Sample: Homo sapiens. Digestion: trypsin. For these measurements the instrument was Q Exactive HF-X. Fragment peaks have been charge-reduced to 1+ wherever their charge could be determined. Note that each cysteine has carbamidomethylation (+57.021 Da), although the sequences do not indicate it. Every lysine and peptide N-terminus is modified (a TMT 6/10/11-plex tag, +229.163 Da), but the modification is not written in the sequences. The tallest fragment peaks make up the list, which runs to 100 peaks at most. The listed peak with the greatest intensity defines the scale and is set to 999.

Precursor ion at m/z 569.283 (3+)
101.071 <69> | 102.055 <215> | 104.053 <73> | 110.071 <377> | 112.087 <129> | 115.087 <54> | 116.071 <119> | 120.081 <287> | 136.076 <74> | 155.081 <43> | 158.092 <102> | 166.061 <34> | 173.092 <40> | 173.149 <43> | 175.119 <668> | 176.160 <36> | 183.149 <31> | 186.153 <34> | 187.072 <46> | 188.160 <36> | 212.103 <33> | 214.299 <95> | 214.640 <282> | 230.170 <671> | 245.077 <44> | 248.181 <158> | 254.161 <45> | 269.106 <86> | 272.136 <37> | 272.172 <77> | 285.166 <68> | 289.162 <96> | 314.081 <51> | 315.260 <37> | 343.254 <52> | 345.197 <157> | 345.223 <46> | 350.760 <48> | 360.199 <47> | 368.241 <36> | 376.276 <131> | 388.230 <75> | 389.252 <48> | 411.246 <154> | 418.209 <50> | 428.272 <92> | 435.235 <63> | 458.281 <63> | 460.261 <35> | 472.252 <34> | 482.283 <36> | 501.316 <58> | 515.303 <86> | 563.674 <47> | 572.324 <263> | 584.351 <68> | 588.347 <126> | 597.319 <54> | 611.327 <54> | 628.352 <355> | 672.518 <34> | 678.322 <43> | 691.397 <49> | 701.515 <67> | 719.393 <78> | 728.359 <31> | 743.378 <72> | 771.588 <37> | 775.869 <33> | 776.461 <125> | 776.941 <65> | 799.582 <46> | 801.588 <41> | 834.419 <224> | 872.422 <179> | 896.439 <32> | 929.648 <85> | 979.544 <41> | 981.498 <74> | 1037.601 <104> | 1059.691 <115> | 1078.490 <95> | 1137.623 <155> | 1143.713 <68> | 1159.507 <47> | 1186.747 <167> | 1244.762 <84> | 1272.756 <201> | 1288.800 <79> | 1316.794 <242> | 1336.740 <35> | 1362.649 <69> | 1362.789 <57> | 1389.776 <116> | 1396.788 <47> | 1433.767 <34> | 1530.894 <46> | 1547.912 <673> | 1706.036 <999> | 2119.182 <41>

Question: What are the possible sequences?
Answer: DLGGFDEDAEPRR
P(correct): 99%
Alternative assignments: none

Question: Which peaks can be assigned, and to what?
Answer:
175.12 y1
428.27 y3
214.64 y3(2+)
628.35 y5
743.38 y6
872.42 y7
345.20 b1
458.28 b2
515.30 b3
572.32 b4
719.39 b5
834.42 b6
1078.49 b8
158.09 y1-17
411.25 y3-17
611.33 y5-17
691.40 a5
102.06 Imm-E
112.09 Imm-R-17
120.08 Imm-F
230.17 cleaved tag

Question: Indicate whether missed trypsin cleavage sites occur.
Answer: Cleavage did not occur after R12; the total is 1.